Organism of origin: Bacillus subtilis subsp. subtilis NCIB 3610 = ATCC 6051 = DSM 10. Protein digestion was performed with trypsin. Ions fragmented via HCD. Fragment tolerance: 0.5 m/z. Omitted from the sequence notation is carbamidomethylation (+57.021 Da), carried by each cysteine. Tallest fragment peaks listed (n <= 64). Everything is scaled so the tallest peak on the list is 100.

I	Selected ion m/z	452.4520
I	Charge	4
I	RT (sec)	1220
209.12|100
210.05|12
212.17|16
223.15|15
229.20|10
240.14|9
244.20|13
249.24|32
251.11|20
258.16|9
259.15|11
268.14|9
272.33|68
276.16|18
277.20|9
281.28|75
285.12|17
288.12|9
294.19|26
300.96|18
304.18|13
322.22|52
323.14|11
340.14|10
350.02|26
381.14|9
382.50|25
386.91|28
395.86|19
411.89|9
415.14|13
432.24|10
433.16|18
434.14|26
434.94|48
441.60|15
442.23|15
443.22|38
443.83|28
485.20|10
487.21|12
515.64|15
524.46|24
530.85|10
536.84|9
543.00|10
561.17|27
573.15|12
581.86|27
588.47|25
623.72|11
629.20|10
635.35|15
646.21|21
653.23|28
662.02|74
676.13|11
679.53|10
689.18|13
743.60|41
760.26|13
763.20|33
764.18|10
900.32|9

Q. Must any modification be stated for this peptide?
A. No modification to report.

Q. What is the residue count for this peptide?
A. Number of residues: 14.

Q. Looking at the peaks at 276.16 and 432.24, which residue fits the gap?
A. Delta = 156.08; match: arginine (R) (residue mass 156.10).

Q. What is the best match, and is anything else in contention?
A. AHLYCDFHSDEREK, firm, 99%

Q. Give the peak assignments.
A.
ion	m/z
b2	209.12
y2	276.16
y4++	281.28
a3	294.19
b3	322.22
y3	432.24
b4	485.20
y8++	524.46
y4	561.17
y9++	581.86
b10++	623.72
y10++	662.02
y5	676.13
y11++	743.60
b6	760.26
y6	763.20
y6 iso1	764.18
y7	900.32

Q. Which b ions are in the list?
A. b2, b3, b4, b6 and b10.

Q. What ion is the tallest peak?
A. The signal at m/z 209.12 corresponds to b2, namely the first 2 residues (AH), charge 1+.

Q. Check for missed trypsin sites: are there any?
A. No cut occurred after R12, so the count is 1.

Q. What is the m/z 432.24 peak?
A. m/z 432.24 is assigned as y3, that is, the last 3 residues (REK), charge 1+.